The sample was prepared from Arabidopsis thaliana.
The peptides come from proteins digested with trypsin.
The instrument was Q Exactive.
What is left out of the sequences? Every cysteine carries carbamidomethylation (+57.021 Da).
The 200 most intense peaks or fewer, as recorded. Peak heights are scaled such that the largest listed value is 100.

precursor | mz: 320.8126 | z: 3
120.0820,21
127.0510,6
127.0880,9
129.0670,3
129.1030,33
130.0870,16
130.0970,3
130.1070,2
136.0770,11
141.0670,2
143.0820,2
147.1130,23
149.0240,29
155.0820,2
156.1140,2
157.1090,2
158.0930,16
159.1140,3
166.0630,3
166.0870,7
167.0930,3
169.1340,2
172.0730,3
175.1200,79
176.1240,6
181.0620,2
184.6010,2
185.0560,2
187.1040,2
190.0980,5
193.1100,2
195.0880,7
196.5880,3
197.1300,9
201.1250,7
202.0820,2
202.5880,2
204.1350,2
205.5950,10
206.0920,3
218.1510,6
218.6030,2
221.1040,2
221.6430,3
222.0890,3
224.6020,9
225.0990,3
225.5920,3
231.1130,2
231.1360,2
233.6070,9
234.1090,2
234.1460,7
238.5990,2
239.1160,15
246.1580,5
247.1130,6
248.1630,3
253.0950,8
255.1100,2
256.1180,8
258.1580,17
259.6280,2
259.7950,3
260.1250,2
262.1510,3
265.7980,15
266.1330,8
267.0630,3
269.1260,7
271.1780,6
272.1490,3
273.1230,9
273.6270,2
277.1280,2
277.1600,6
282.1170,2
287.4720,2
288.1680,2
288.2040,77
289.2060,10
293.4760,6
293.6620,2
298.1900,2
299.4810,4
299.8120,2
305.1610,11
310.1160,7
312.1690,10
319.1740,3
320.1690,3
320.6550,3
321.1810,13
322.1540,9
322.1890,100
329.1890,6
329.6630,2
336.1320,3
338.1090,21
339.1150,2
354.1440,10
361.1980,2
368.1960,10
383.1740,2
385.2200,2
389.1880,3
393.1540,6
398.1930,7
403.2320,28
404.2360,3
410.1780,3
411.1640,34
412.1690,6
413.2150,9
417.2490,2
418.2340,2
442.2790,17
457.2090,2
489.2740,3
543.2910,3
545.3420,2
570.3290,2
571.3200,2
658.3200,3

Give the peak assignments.
175.1200 y1 +R; 288.2040 y2 +L; 403.2320 y3 +D; 239.1160 b2 +TH; 354.1440 b3 +D; 411.1640 b4 +G; 157.1090 y1-H2O; 158.0930 y1-NH3; 271.1780 y2-NH3; 385.2200 y3-H2O; 543.2910 y5-CH4SO; 658.3200 y6-CH4SO; 221.1040 b2-H2O; 336.1320 b3-H2O; 393.1540 b4-H2O; 299.4810 p-CH4SO^3+; 310.1160 int HDG; 176.1240 y1 iso1; 289.2060 y2 iso1; 404.2360 y3 iso1; 412.1690 b4 iso1

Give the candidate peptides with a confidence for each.
#1 THDGM[Oxidation]DLR | high, 99%

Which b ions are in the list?
b2, b3 and b4.

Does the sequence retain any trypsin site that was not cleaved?
Missed cleavages: none.

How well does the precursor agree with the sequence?
The theoretical value, m/z 320.8116, yields a relative error of +3.0 ppm.

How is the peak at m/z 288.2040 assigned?
m/z 288.2040 is y2: the last 2 residues (LR), charge 1+.